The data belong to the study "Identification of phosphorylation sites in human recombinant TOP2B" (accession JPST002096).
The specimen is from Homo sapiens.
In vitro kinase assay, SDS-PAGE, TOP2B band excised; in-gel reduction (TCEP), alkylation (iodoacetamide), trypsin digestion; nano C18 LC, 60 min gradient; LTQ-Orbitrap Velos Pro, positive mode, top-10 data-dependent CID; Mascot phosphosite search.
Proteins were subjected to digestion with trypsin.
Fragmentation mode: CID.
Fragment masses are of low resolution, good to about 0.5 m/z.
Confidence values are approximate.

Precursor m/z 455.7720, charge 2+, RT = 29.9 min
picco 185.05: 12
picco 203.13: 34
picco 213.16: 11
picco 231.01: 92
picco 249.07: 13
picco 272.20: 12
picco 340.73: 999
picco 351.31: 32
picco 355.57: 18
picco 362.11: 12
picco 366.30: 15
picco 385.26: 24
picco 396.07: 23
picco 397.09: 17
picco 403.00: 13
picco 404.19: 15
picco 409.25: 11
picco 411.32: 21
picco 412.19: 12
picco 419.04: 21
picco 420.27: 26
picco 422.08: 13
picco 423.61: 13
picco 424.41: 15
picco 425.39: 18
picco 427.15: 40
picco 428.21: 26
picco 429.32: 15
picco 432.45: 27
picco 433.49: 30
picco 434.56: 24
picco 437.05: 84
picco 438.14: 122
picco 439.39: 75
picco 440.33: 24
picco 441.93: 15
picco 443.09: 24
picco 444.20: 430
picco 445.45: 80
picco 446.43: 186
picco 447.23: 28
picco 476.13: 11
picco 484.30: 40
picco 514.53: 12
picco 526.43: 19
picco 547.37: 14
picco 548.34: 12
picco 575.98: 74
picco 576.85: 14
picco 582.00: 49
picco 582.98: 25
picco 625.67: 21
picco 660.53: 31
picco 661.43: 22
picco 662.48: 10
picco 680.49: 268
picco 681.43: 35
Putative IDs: {"TEPVVIPR": 0.98}
Calculated monoisotopic mass: 909.5284 Da
Precursor error: +1.2 ppm
Share of listed intensity explained: 51%
From protein: DNA topoisomerase 2-beta (TOP2B, Q02880)
Location: 1349-1356
Interpreted peaks:
  203.13 a2+
  231.01 b2+
  340.73 y6++
  385.26 y3+
  427.15 b4+
  446.43 precursor-H2O++
  484.30 y4+
  680.49 y6+
  681.43 y6+ isotope